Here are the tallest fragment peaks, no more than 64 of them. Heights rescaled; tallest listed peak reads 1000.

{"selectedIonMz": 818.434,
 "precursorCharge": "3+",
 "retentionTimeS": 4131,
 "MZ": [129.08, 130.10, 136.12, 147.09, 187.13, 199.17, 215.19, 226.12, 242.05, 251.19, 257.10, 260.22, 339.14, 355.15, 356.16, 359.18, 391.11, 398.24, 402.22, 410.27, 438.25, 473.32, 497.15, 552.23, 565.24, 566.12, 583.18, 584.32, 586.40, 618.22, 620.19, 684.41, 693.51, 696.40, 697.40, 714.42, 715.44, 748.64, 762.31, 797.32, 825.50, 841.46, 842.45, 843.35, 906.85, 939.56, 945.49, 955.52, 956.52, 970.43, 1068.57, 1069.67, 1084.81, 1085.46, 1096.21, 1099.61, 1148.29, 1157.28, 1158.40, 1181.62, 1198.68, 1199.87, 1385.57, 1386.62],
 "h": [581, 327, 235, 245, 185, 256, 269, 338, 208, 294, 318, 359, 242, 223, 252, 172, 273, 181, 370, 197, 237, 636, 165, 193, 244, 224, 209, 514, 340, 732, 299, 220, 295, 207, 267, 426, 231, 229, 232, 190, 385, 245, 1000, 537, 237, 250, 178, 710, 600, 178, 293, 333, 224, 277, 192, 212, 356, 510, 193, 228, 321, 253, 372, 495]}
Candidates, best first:
- KPATVGNGEDESAELIQQINVLK | confident
Modified residues: none; Elemental formula: C105H177N29O38; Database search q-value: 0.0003; Neutral mass: 2452.280 Da; Order not fixed by the main ion series: K1-P2, A3-T4, G6-E14
Peak annotations: y1 = 147.09; y2 = 260.22; y3 = 359.18; y4 = 473.32; y5 = 586.40; y6 = 714.42; y7 = 842.45; y8 = 955.52; y9 = 1068.57; b2 = 226.12; b4 = 398.24; b5 = 497.15; b14 = 1385.57; b14++ = 693.51; y1-H2O = 129.08; y6-H2O = 696.40; y7-NH3 = 825.50; b12-H2O++ = 584.32; b14-H2O++ = 684.41; b16-H2O++ = 797.32; y6-NH3 or a8 = 697.40; y6 iso1 = 715.44; y7 iso1 = 843.35

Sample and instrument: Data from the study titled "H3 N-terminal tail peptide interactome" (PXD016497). The biological material was derived from Xenopus laevis. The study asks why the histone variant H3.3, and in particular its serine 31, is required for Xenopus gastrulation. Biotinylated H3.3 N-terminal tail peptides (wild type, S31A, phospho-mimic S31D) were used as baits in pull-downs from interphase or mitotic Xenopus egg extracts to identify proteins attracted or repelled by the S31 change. Sample conditions: material: egg extract; extract: biotinylated H3.3 N-terminal tail peptide pull-down, streptavidin beads. The sample was digested using trypsin. The instrument in this experiment was Orbitrap Fusion; ions were fragmented by HCD. Fragment tolerance: 0.5 m/z.